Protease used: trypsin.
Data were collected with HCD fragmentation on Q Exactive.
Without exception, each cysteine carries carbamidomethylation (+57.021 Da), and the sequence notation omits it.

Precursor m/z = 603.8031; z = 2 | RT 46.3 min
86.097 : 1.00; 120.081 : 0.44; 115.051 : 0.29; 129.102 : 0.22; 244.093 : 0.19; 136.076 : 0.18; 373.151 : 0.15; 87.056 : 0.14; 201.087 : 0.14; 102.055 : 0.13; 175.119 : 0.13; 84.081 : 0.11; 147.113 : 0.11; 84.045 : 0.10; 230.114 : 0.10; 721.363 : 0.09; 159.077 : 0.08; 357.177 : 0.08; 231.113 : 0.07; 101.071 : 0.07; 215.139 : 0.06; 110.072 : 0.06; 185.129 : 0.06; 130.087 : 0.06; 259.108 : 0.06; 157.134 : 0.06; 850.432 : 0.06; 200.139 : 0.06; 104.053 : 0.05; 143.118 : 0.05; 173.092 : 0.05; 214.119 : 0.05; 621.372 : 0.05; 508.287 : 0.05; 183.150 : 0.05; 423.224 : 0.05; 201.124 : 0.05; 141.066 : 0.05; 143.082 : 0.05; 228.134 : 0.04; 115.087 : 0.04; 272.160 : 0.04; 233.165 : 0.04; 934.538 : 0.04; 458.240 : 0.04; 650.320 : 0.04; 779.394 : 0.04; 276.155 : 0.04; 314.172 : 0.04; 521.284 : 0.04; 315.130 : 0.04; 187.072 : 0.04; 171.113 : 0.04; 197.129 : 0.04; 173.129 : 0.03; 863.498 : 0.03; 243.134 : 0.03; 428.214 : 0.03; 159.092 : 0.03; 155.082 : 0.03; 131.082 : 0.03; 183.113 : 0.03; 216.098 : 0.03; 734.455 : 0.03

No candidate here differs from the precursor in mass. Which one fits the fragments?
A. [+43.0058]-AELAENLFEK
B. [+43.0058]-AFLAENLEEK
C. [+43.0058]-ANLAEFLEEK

The answer is [+43.0058]-AELAENLFEK, option A. Counting the matched b and y ions gives 9 for A, 3 for B and 3 for C.

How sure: highly likely, 85%
Ions assigned: imm. L/I 86.10; imm. F 120.08; b1 115.05; y1-H2O 129.10; b2 244.09; a1 87.06; AE internal 201.09; imm. E 102.06; imm. K-NH3 84.08; y1 147.11; imm. E-H2O 84.05; b3 357.18; EL-CO internal 215.14; LA internal 185.13; y1-NH3 130.09; LA-CO internal 157.13; y7 850.43; NL-CO internal 200.14; AE-CO internal 173.09; y3 423.22; NL internal 228.13; y6 779.39; y2 276.16; ELA internal 314.17; AEN internal 315.13; EL internal 243.13; b4 428.21; a2 216.10